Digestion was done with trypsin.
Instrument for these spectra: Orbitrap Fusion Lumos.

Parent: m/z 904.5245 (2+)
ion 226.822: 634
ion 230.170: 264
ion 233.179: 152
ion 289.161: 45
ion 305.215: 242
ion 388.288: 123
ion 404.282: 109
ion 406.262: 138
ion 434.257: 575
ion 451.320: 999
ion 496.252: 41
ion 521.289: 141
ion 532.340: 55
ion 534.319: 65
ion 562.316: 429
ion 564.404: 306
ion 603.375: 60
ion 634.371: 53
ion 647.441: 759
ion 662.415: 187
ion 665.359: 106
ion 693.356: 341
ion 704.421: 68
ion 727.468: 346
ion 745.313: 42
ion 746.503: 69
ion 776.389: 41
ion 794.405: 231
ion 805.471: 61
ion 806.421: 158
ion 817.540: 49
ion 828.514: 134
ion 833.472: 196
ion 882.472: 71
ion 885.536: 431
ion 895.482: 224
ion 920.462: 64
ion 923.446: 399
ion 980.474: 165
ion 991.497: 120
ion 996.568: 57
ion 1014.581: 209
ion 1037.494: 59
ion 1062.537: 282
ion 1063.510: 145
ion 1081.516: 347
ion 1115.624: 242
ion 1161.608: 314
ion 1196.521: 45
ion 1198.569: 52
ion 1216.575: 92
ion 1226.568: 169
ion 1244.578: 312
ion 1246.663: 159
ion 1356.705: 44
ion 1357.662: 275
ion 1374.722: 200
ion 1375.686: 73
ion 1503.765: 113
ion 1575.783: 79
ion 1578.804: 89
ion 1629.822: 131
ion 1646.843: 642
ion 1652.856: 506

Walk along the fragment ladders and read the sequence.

The precursor sits at m/z 904.5245 with charge 2+, so the neutral mass is 1807.034 Da.

The y ladder begins at 19.018 (water plus a proton) and is read from the C-terminus:
y1 451.320: +432.302 = K(+304.21)
y3 647.441: +196.121 = tentatively P + V, order unknown
y4 746.503: +99.062 = V
y5 817.540: +71.037 = A
Last y ion to whole peptide (MH+): 990.50 = an unresolved gap

b series | from N-terminus | start H+ (1.007):
b1 406.262: +405.255 = T with the terminal +304.21
b2 521.289: +115.027 = D
b3 634.371: +113.082 = L/I
b5 806.421: +172.050 = tentatively D + G, order unknown
b6 920.462: +114.041 = N
b7 991.497: +71.035 = A
b8 1062.537: +71.040 = A
b9 1161.608: +99.071 = V
The gap from the last b ion to the whole peptide (MH+, less water) is 628.42, which corresponds to an unresolved gap

These steps get as far as [TMTpro]-TDL[gap 172.050]NAAV[gap 196.121]K[TMTpro], leaving the gaps open. Mass does not tell L from I, so L stands for either.

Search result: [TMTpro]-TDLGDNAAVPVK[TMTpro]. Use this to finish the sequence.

Gap 172.050 -> GD (172.048)
Gap 196.121 -> PV (196.121)
Calculated mass 1807.034 Da; observed 1807.034 Da.

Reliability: 99%
Peak annotations:
- cleaved tag, 305.215
- b1, 406.262
- y1, 451.320
- b2, 521.289
- b3, 634.371
- y3, 647.441
- y4, 746.503
- b5, 806.421
- y5, 817.540
- b6, 920.462
- b7, 991.497
- b8, 1062.537
- b9, 1161.608
Likely interfering peptide: [TMTpro]-EQMTEGTYLK[TMTpro] (2+), giving b2 562.316, y2 564.404, b3 693.356, y3 727.468, b4 794.405, y4 828.514, y5 885.536, b5 923.446, b6 980.474, y6 1014.581, b7 1081.516, y7 1115.624, b8 1244.578, y8 1246.663, b9 1357.662, y9 1374.722